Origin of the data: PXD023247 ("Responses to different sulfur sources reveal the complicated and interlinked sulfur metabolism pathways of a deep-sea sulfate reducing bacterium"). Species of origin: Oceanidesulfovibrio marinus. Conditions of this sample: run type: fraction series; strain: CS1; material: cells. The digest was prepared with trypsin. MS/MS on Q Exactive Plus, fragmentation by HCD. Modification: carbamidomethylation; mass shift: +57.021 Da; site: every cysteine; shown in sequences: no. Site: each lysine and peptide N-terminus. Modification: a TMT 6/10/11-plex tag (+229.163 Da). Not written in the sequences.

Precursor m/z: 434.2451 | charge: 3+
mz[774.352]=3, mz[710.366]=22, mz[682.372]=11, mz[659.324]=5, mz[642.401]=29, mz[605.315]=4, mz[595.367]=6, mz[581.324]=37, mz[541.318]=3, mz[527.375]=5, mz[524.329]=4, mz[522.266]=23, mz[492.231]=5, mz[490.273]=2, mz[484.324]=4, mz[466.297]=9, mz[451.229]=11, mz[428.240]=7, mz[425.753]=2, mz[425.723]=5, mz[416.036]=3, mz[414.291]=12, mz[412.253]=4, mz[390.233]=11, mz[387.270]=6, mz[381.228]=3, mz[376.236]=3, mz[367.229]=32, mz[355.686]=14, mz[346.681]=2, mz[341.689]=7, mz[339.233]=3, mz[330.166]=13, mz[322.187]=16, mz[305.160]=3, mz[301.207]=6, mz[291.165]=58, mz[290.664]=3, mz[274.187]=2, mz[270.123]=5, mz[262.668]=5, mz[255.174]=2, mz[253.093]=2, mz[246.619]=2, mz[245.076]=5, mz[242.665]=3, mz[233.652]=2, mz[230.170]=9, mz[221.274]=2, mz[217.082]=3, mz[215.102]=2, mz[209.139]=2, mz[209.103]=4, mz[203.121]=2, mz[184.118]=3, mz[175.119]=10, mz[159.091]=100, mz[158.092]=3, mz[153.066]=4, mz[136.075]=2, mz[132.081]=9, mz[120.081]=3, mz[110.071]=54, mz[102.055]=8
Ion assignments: 102.055 Imm-E, 110.071 Imm-H, 120.081 Imm-F, 158.092 y1-NH3, 175.119 y1, 230.170 tag ion, 301.207 b1, 305.160 y2-NH3, 322.187 y2, 330.166 y5++, 381.228 b5-H2O++, 390.233 b5++, 414.291 b2, 425.753 b6++, 428.240 precursor-H2O+++, 451.229 y3, 490.273 b7++, 522.266 y4, 527.375 b3, 642.401 b4, 659.324 y5, 774.352 y6
Peptide call: ALLN[Deamidated]HAEFR
ID confidence: very strong, 99%
Molecular formula: C56[13C]4H94N15[15N]O16
Monoisotopic mass: 1299.7138 Da
Precursor error: -0.3 ppm
Matched intensity: 37%
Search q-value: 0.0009
Measured neutral mass: 1299.713 Da
Order taken from the database: none